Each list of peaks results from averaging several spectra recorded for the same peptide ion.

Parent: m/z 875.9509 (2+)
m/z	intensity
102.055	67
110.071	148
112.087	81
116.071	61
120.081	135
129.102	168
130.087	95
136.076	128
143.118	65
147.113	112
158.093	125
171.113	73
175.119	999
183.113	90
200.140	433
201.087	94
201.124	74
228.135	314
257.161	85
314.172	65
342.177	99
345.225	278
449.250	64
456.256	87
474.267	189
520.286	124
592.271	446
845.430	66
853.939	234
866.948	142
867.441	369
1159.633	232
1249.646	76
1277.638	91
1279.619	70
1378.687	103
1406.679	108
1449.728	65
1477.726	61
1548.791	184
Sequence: NLNLDLQTLTEEAVR + a sodium ion in place of a proton (+21.982 Da) (site open)
P(correct): 0.99
Organism: Escherichia coli
Ion assignments:
175.119,y1+
345.225,y3+
474.267,y4+
1159.633,y10+
228.135,b2+
342.177,b3+
592.271,b5+
1277.638,b11+
1406.679,b12+
1477.726,b13+
158.093,y1-NH3+
257.161,y2-NH3+
456.256,y4-H2O+
1279.619,y11-NH3+
200.140,a2+
1249.646,a11+
1378.687,a12+
1449.728,a13+
866.948,precursor-H2O++
867.441,precursor-NH3++
143.118,int. AV-CO
171.113,int. AV
201.087,int. EA
102.055,E immonium
112.087,R-NH3 immonium

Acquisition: The sample originates from Escherichia coli. The experiment used HCD for fragmentation.